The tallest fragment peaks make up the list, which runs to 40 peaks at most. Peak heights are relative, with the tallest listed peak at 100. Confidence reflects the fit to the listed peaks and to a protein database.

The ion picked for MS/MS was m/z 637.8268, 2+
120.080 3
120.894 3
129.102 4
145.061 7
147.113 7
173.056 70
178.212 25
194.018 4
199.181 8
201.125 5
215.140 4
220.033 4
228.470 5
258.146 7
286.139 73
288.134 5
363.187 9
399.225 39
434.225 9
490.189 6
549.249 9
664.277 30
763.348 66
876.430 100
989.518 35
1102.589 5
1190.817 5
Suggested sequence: (carb)-EIILVDDASEK [90%]
PTMs: carbamylation on the N-terminus | Elemental formula: C54H91N13O22 | Theoretical neutral mass: 1273.6402 Da | Bond coverage: 9 of 10 | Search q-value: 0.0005 | Measured neutral mass: 1273.639 Da | Order taken from the database: S9-E10
Ion assignments:
| m/z | ion |
|---|---|
| 129.102 | y1-H2O |
| 145.061 | a1 |
| 147.113 | y1 |
| 173.056 | b1 |
| 258.146 | a2 |
| 286.139 | b2 |
| 363.187 | y3 |
| 399.225 | b3 |
| 434.225 | y4 |
| 549.249 | y5 |
| 664.277 | y6 |
| 763.348 | y7 |
| 876.430 | y8 |
| 989.518 | y9 |
| 1102.589 | y10 |

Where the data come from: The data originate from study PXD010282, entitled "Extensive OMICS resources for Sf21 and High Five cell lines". Species in the dataset: Spodoptera frugiperda and Trichoplusia ni. Sample details: strain: High Five; material: cells; extract: tryptic peptides, high pH reversed-phase prefractionated; method: MaxQuant Andromeda peak list, HCD FTMS. Cleaved with trypsin. Fragments with a clear isotope pattern were recalculated as singly charged ions.